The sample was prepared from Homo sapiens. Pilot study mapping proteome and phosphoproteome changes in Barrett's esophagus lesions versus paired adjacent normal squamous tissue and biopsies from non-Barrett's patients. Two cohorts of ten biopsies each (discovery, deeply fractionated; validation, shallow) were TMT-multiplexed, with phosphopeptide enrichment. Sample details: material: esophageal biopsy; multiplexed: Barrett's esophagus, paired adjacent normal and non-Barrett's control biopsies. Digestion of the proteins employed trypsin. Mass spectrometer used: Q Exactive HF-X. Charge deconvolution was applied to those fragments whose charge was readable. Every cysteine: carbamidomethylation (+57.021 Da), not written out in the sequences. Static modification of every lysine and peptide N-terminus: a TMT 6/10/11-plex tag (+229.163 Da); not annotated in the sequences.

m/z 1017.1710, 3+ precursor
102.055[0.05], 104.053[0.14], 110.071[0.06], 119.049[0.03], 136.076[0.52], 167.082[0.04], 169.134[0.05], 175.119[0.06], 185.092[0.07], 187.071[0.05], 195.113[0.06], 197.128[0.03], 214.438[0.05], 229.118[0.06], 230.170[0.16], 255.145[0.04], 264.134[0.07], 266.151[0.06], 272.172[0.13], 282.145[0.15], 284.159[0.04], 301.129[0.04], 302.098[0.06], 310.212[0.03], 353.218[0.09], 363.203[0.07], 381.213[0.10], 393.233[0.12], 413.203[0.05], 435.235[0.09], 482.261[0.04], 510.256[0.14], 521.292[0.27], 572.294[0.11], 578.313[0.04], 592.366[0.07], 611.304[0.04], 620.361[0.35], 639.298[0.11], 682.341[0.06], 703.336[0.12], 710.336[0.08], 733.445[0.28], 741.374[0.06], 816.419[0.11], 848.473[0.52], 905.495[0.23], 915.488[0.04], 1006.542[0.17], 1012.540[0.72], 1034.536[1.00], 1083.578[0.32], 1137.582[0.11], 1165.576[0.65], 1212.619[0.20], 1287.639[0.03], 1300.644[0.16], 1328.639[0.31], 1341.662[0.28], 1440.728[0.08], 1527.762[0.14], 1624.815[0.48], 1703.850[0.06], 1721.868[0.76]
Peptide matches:
  YQVLDGEMYPPSVEEAPVLMHYPR (prob. 99%)
Modified residues: only the fixed ones; Calculated monoisotopic mass: 3048.4928 Da; Backbone bonds with an ion: 23 of 23; Source protein: Prostaglandin G/H synthase 1 (PTGS1, P23219); Protein positions: 253-276; Species: Homo sapiens; Neutral mass: 3048.491 Da; Order not fixed by the main ion series: none
Ion assignments:
ion	m/z
b(7)+	1034.536
y(15)+	1721.868
y(8)+	1012.540
b(8)+	1165.576
b(5)+	848.473
imm. Y	136.076
y(14)+	1624.815
b(3)+	620.361
y(9)+	1083.578
b(9)+	1328.639
b(4)+	733.445
y(11)+	1341.662
b(2)+	521.292
b(6)+	905.495
y(10)+	1212.619
a(7)+	1006.542
a(9)+	1300.644
intact tag	230.170
internal PPS	282.145
internal PPSVE	510.256
imm. M	104.053
y(13)+	1527.762
y(2)+	272.172
b(1)+	393.233
y(5)+	703.336
y(4)+	572.294
a(8)+	1137.582
internal PPSVEE	639.298
y(6)+	816.419
internal PPSV	381.213
y(3)+	435.235
y(12)+	1440.728
internal PS	185.092
internal PPS-H2O	264.134
a(3)+	592.366
internal PVLMHY	741.374
internal PSV-H2O	266.151
imm. H	110.071
y(1)+	175.119
internal LD	229.118
y(15)-H2O+	1703.850
internal DGE	302.098
internal PP	195.113
internal PSVE	413.203
internal GE	187.071
imm. E	102.055
internal PV-CO	169.134
internal PS-H2O	167.082
y(7)+	915.488
internal PVLMH	578.313
internal HY	301.129
internal PSV	284.159
y(2)-NH3+	255.145
internal PV	197.128
internal PVL	310.212